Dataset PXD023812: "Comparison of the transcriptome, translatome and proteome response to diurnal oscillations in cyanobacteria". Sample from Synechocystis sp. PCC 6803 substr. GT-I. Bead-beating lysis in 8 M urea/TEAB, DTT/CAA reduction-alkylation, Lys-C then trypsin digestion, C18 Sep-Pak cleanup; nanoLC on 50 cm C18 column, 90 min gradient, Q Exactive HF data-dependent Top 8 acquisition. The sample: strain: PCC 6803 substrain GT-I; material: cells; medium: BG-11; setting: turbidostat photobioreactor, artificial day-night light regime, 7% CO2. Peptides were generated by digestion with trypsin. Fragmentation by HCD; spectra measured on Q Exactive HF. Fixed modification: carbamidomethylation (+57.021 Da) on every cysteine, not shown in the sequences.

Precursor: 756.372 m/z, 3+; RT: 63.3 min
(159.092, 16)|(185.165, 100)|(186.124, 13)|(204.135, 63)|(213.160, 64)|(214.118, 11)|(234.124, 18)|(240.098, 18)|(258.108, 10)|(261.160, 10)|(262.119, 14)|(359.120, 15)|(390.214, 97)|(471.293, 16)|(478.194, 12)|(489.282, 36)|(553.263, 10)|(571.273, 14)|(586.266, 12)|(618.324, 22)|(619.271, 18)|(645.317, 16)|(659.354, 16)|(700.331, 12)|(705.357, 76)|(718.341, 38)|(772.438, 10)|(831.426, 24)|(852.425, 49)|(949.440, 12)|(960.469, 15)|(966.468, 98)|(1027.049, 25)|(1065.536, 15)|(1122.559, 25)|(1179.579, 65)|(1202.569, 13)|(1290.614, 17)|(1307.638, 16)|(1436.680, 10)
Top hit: VLADGDFLEQGGVNFSEVWGK (confidence 0.99)
Matched intensity: 91% | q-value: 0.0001 | Protein: Oxygen-dependent coproporphyrinogen-III oxidase (hemF, P72848) | Position in protein: 65-85 | Species: Synechocystis sp. | Residues whose order the peaks leave open: V1-L2, A3-D6, G20-K21
Fragment assignments:
(159.092, 16) <W immonium>|(185.165, 100) <a2>|(186.124, 13) <y2-H2O>|(204.135, 63) <y2>|(213.160, 64) <b2>|(214.118, 11) <internal VN>|(234.124, 18) <internal NF-CO>|(240.098, 18) <internal EQ-H2O>|(258.108, 10) <internal EQ>|(261.160, 10) <internal FL>|(262.119, 14) <internal NF>|(359.120, 15) <internal ADGD>|(390.214, 97) <y3>|(471.293, 16) <unassigned>|(478.194, 12) <internal NFSE>|(489.282, 36) <y4>|(553.263, 10) <b6-H2O>|(571.273, 14) <b6>|(586.266, 12) <unassigned>|(618.324, 22) <y5>|(619.271, 18) <unassigned>|(645.317, 16) <y12-H2O^2>|(659.354, 16) <unassigned>|(700.331, 12) <b7-H2O>|(705.357, 76) <y6>|(718.341, 38) <b7>|(772.438, 10) <unassigned>|(831.426, 24) <b8>|(852.425, 49) <y7>|(949.440, 12) <y8-NH3>|(960.469, 15) <b9>|(966.468, 98) <y8>|(1027.049, 25) <unassigned>|(1065.536, 15) <y9>|(1122.559, 25) <y10>|(1179.579, 65) <y11>|(1202.569, 13) <b12>|(1290.614, 17) <y12-NH3>|(1307.638, 16) <y12>|(1436.680, 10) <y13>